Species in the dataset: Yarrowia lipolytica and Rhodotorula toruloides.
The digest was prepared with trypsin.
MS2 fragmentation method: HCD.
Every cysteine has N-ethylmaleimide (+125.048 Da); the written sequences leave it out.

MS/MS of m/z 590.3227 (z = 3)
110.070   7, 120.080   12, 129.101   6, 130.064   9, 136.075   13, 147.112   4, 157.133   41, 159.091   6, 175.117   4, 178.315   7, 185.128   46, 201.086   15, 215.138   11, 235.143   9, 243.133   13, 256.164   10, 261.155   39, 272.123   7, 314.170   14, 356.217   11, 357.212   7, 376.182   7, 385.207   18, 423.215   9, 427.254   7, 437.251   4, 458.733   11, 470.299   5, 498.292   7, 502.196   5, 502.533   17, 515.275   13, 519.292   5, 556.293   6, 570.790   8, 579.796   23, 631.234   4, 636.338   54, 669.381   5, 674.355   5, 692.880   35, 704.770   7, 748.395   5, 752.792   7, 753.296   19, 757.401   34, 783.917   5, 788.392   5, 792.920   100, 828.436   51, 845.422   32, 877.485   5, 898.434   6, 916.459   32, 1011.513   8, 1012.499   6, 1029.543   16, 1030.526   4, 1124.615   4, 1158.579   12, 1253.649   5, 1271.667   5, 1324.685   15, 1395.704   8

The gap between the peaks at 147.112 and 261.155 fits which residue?
The gap comes to 114.043. The residue that fits is asparagine (N), residue mass 114.043.

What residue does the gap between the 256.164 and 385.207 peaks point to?
The distance between the peaks is 129.043, which fits the residue mass of glutamate (E), 129.043.

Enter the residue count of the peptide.
Residues: 17.

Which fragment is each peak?
- 147.112: y1 +K
- 261.155: y2 +N
- 376.182: y3 +D
- 674.355: y6 +AAR
- 845.422: y8 +GN
- 423.215: y8++
- 916.459: y9 +A
- 458.733: y9++
- 1029.543: y10 +L
- 515.275: y10++
- 1158.579: y11 +E
- 579.796: y11++
- 1271.667: y12 +L
- 636.338: y12++
- 692.880: y13++ +I
- 757.401: y14++ +E
- 792.920: y15++ +A
- 828.436: y16++ +A
- 185.128: b2 +LA
- 256.164: b3 +A
- 385.207: b4 +E
- 498.292: b5 +I
- 129.101: y1-H2O
- 570.790: y11-H2O++
- 1253.649: y12-H2O
- 748.395: y14-H2O++
- 783.917: y15-H2O++
- 157.133: a2
- 357.212: a4
- 470.299: a5
- 201.086: int AE
- 215.138: int EI-CO
- 243.133: int EI
- 272.123: int AAE
- 314.170: int AEI
- 356.217: int EIL
- 427.254: int AEIL

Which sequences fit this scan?
LAAEILELAGNAARDNK, 0.99